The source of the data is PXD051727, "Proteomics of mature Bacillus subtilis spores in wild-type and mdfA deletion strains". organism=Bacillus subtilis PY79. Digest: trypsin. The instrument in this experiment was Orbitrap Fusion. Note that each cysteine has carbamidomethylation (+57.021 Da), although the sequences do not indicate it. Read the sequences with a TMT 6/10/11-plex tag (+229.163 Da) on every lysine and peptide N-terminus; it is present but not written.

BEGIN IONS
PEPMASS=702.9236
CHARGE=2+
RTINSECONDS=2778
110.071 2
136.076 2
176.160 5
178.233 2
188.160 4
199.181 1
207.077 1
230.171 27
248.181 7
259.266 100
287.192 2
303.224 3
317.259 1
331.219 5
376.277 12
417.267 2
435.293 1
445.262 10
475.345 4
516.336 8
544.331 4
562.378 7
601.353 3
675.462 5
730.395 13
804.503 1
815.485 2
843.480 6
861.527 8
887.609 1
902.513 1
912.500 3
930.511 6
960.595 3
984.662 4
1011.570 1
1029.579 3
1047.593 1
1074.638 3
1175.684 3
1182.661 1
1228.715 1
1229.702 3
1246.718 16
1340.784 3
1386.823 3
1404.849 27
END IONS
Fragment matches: 230.171 -> cleaved tag | 303.224 -> a1 | 331.219 -> b1 | 376.277 -> y1 | 417.267 -> a2 | 445.262 -> b2 | 475.345 -> y2 | 516.336 -> a3 | 544.331 -> b3 | 562.378 -> y3 | 601.353 -> b4 | 675.462 -> y4 | 730.395 -> b5 | 804.503 -> y5 | 815.485 -> a6 | 843.480 -> b6 | 861.527 -> y6 | 902.513 -> a7 | 912.500 -> b7-H2O | 930.511 -> b7 | 960.595 -> y7 | 1011.570 -> b8-H2O | 1029.579 -> b8 | 1074.638 -> y8 | 1404.849 -> precursor
Top hit: TNVGELSVK 99%
Modifications: only the fixed ones
Formula: C56[13C]8H111N13[15N]2O19
Calculated monoisotopic mass: 1403.8390 Da
Mass error: -4.5 ppm
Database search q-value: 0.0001
Protein's organism: Bacillus subtilis
Stretches of unproven order: none